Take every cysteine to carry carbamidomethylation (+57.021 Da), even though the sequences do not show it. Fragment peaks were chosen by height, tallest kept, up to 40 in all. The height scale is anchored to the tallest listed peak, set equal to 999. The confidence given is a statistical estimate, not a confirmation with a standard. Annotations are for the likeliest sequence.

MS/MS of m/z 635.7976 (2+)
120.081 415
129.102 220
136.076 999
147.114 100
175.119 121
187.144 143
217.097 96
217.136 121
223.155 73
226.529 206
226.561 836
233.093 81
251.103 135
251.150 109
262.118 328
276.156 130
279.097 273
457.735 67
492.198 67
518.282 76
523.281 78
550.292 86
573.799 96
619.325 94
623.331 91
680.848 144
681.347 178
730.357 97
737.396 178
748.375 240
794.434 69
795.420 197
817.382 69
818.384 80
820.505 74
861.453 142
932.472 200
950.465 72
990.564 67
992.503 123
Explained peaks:
ion	m/z
y1	147.114
y2	276.156
y4	518.282
y5	619.325
y6	748.375
y7	861.453
y8	992.503
b2	279.097
y1-18	129.102
y6-18	730.357
a2	251.103
imm(Y)	136.076
Possible peptides:
1. YDMIETLEEK, probability 0.99
Monoisotopic mass: 1269.5799 Da; Error: +0.6 ppm; Bonds covered: 7 of 9; Observed mass: 1269.581 Da; Order taken from the database: Y1-D2, L7-E8

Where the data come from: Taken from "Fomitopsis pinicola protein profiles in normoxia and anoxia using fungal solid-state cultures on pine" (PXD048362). Species of origin: Fomitopsis pinicola. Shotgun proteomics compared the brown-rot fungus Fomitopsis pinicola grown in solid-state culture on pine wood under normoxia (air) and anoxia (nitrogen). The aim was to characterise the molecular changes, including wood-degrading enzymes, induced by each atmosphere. Proteins were subjected to digestion with trypsin. The instrument was Orbitrap Exploris 480.